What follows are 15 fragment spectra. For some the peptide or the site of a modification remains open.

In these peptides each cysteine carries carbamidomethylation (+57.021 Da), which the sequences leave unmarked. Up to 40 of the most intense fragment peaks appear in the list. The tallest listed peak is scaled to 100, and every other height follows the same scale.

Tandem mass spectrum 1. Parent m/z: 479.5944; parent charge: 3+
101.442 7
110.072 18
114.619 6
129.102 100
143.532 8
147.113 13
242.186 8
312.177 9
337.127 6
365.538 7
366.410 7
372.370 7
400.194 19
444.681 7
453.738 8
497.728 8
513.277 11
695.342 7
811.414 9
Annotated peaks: no ion series assigned
Proposed peptide: no peptide assigned
Precursor neutral mass: 1435.761 Da

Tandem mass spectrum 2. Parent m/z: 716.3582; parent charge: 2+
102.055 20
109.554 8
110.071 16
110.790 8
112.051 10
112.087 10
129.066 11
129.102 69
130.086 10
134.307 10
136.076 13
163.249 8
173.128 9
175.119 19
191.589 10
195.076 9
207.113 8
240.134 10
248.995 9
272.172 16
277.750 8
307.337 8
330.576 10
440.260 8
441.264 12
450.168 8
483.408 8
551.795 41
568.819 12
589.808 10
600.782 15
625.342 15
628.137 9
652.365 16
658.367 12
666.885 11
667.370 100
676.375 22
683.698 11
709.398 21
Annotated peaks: no ion series assigned
Proposed peptide: no peptide assigned
Precursor neutral mass: 1430.702 Da

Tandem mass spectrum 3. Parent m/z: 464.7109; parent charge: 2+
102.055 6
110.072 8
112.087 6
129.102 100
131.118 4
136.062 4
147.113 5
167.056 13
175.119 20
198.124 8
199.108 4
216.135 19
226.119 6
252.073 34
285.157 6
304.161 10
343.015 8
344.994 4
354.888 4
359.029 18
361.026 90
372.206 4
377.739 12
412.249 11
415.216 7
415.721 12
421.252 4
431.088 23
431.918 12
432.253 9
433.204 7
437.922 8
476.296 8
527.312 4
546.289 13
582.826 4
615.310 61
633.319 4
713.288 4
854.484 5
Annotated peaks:
- y1 +R, 175.119
- y2 +E, 304.161
- y3 +E, 433.204
- y4 +I, 546.289
- y5 +S(ph), 713.288
- b2 +SK, 216.135
- y5-H3PO4, 615.310
- y6-H3PO4++, 372.206
- b2-H2O, 198.124
- b2-NH3, 199.108
- b3-H3PO4, 285.157
- precursor-H3PO4++, 415.721
- Imm-E, 102.055
- Imm-R-NH3, 112.087
Proposed peptide: SKS(ph)IEER
Conf.: 90%
Calculated mass: 927.4063 Da
Explained intensity: 30%
Precursor neutral mass: 927.407 Da

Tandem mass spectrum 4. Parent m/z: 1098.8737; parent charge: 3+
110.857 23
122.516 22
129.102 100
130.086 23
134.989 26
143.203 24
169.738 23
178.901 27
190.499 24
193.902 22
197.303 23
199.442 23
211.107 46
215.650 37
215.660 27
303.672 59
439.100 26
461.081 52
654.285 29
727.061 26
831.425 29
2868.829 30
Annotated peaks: no ion series assigned
Proposed peptide: no reliable match
Precursor neutral mass: 3293.599 Da

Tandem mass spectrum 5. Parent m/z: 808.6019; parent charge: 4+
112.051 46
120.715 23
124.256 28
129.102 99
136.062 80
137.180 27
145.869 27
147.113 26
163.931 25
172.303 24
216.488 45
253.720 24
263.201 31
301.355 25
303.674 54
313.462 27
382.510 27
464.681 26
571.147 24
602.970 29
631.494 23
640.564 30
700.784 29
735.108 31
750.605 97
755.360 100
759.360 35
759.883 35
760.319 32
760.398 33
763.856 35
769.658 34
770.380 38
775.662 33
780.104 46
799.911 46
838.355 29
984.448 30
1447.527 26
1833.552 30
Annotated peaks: no ion series assigned
Proposed peptide: unknown
Precursor neutral mass: 3230.378 Da

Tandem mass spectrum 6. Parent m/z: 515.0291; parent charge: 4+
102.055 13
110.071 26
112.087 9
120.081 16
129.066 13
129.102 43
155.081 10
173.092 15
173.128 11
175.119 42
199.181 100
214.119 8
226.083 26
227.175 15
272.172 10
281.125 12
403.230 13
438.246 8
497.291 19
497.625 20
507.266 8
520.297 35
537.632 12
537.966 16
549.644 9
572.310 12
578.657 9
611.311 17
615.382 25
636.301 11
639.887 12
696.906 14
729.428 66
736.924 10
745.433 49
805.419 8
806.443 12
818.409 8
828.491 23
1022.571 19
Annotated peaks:
- y1 +R, 175.119
- y3 +VE, 403.230
- y5 +VI, 615.382
- y6 +N, 729.428
- y7 +V, 828.491
- y9 +GH, 1022.571
- y11++ +KK, 639.887
- y12++ +N, 696.906
- y13++ +P, 745.433
- y13+++, 497.291
- b2 +II, 227.175
- y13-NH3++, 736.924
- a2, 199.181
- internal VN, 214.119
- Imm-E, 102.055
- Imm-H, 110.071
- Imm-R-NH3, 112.087
- y13+++ iso1, 497.625
Proposed peptide: IISSS(ph)PNKKGHVNVIVER
Conf.: 55%
Alternatives: IIS(ph)SSPNKKGHVNVIVER (prob. 30%); IISS(ph)SPNKKGHVNVIVER (prob. 15%)
Source protein: Zinc finger protein 507 (ZNF507, Q8TCN5)
Position in protein: 384-401
Precursor neutral mass: 2056.087 Da

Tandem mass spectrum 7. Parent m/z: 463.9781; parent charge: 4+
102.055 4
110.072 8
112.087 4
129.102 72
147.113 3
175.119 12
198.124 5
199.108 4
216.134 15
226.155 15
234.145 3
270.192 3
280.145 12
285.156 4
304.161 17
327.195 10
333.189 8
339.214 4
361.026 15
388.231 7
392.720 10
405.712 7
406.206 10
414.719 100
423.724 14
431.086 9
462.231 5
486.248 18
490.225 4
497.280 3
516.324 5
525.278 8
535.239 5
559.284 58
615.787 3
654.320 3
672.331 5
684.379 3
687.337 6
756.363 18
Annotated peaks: no ion series assigned
Proposed peptide: no reliable match
Precursor neutral mass: 1851.883 Da

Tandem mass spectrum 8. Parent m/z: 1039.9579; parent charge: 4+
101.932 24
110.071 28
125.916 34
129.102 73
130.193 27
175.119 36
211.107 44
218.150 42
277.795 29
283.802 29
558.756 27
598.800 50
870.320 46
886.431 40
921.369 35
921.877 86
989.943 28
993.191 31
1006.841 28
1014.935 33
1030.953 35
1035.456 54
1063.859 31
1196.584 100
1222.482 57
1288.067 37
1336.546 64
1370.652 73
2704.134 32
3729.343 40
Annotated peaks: no ion series assigned
Proposed peptide: not identified
Precursor neutral mass: 4155.802 Da

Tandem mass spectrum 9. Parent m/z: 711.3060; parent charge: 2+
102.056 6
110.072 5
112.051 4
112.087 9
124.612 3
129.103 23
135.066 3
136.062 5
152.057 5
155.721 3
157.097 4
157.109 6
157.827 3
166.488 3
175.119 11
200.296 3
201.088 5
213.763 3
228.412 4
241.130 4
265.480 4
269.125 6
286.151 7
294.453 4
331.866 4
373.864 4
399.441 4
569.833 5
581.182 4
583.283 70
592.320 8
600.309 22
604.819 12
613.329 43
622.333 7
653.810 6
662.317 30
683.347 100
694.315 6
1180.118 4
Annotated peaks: no ion series assigned
Proposed peptide: not identified
Precursor neutral mass: 1420.597 Da

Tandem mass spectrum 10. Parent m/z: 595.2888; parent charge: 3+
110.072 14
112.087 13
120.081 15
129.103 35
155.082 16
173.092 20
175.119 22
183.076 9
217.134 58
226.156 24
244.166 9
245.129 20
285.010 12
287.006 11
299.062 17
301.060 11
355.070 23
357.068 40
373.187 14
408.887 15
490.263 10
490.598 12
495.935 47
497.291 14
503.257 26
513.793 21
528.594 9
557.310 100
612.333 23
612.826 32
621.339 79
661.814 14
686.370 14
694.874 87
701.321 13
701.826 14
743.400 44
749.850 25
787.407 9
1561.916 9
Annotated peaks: no ion series assigned
Proposed peptide: no reliable match
Precursor neutral mass: 1782.845 Da

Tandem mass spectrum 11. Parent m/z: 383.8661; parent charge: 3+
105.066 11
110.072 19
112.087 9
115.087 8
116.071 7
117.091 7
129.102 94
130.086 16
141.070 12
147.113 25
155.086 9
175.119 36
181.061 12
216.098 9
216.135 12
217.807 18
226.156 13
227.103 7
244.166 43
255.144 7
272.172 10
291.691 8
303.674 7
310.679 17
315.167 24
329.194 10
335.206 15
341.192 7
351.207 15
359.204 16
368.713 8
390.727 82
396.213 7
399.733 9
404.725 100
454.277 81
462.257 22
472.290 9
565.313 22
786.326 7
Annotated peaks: no ion series assigned
Proposed peptide: unassigned
Precursor neutral mass: 1148.576 Da

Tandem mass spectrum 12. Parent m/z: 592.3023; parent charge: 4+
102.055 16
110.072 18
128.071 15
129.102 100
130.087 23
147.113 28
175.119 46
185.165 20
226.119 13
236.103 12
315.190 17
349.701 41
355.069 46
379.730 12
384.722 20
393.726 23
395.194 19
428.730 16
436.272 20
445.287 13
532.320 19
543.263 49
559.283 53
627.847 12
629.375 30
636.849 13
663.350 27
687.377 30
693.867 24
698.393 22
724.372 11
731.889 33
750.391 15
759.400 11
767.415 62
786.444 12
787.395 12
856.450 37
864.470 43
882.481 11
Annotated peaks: no ion series assigned
Proposed peptide: unknown
Precursor neutral mass: 2365.180 Da

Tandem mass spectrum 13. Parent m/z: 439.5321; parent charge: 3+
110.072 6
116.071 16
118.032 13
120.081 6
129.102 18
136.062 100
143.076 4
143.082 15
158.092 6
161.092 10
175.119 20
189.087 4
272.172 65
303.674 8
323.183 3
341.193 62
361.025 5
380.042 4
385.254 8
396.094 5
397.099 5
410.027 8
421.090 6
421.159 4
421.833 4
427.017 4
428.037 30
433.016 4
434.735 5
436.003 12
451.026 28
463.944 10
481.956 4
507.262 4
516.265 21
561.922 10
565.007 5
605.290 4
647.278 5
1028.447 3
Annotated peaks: no ion series assigned
Proposed peptide: unassigned
Precursor neutral mass: 1315.574 Da

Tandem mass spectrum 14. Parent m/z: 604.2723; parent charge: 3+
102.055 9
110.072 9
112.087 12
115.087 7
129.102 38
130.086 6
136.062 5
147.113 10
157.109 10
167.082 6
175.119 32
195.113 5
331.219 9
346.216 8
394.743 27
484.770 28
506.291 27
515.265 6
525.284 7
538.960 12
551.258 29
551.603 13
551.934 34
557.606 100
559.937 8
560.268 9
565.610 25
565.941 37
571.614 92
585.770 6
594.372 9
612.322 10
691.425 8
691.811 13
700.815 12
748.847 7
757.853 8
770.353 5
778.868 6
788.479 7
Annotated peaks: no ion series assigned
Proposed peptide: unassigned
Precursor neutral mass: 1809.795 Da

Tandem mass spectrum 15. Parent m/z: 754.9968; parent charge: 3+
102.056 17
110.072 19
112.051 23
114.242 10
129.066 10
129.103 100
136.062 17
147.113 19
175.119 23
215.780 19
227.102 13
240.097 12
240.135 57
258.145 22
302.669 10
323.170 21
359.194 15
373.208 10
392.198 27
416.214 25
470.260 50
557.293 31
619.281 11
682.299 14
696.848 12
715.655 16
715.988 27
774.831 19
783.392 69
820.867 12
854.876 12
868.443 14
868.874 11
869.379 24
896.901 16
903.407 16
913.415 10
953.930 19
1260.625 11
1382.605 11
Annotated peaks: no ion series assigned
Proposed peptide: none found
Precursor neutral mass: 2261.969 Da

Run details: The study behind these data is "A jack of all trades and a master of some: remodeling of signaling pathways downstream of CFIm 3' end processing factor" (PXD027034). The sample is from Homo sapiens. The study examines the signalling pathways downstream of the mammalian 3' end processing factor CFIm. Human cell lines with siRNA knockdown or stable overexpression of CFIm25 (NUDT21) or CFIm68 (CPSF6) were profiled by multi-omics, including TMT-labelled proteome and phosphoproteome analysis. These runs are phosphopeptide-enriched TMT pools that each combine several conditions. Instrument of acquisition: Q Exactive HF.